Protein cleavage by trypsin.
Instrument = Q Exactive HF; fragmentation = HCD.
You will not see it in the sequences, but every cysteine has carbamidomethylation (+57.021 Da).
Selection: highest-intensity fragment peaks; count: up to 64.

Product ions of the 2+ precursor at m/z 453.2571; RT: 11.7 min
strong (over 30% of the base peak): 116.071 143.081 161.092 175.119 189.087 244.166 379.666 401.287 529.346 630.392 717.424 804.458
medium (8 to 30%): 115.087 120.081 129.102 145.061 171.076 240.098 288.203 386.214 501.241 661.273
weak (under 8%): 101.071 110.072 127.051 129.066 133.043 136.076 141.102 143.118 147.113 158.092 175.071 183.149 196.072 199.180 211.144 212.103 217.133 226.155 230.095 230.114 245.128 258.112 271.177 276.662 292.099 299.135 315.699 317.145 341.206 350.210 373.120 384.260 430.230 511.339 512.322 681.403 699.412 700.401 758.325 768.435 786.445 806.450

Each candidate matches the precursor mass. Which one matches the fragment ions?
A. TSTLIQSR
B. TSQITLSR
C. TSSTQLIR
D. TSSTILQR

Option C. b and y ion matches: 4 for A, 6 for B, 9 for C and 7 for D.

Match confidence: very high, 99%
Identified fragments: immonium Q (101.071), y1-NH3 (158.092), a2 (161.092), b2-H2O (171.076), int. SS (175.071), y1 (175.119), b2 (189.087), int. TQ-H2O (212.103), int. TQ (230.114), y2-NH3 (271.177), y2 (288.203), int. STQ-H2O (299.135), y5^2 (315.699), int. STQ (317.145), y6-H2O^2 (350.210), y3-NH3 (384.260), y3 (401.287), int. STQL (430.230), y4-NH3 (512.322), y4 (529.346), y5 (630.392), y6-H2O (699.412), y6-NH3 (700.401), y6 (717.424), y7-H2O (786.445), y7 (804.458)